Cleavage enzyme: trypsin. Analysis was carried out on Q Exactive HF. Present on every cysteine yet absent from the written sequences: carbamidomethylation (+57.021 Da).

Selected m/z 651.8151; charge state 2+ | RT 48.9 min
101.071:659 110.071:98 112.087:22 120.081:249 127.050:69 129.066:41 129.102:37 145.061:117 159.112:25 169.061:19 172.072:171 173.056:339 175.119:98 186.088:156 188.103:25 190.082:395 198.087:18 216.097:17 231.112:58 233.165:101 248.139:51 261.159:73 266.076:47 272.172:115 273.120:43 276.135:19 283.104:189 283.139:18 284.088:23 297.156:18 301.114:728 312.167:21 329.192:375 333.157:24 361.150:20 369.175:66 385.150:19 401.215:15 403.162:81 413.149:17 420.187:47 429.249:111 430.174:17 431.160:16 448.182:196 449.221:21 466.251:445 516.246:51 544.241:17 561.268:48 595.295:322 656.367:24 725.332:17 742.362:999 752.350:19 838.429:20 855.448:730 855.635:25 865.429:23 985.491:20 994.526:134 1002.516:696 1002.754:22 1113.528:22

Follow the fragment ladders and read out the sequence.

Precursor: m/z 651.8151; charge: 2+; neutral mass: 1301.616 Da.

y series, reading in from the C-terminus, initial value water plus a proton (19.018):
y1 175.119: +156.101 = R
y2 272.172: +97.053 = P
y3 329.192: +57.020 = G
y4 466.251: +137.059 = H
y5 595.295: +129.044 = E
y6 742.362: +147.067 = F
y7 855.448: +113.086 = L/I
y8 1002.516: +147.068 = F
Remaining mass between the last y ion and MH+: 300.11 = a gap consistent with H + Y, or N + W

The b-ion series, read from the N-terminus, with a start of 1.007 (one proton):
b2 173.056: +172.049 = a gap consistent with D + G
b3 301.114: +128.058 = Q
b4 448.182: +147.068 = F
b5 561.268: +113.086 = L/I

Partial sequence: [gap 172.049]QFLFEHGPR. Each L may be isoleucine.

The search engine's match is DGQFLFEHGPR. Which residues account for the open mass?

172.049 Da is DG, whose residues add up to 172.048.
Calculated mass 1301.615 Da; observed 1301.616 Da.

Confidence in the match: confident
Interpreted peaks:
y1	175.119
y2	272.172
y3	329.192
y4	466.251
y5	595.295
y6	742.362
y7	855.448
y8	1002.516
b2	173.056
b3	301.114
b4	448.182
b5	561.268
y3-NH3	312.167
y4-NH3	449.221
y6-NH3	725.332
y8-NH3	985.491
b3-H2O	283.104
b3-NH3	284.088
b4-H2O	430.174
b4-NH3	431.160
b5-NH3	544.241
a2	145.061
a3	273.120
a4	420.187
GQ internal	186.088
FL-CO internal	233.165
QF-CO internal	248.139
FL internal	261.159
QF internal	276.135
GQF internal	333.157
imm(Q)	101.071
imm(H)	110.071
imm(R-NH3)	112.087
imm(F)	120.081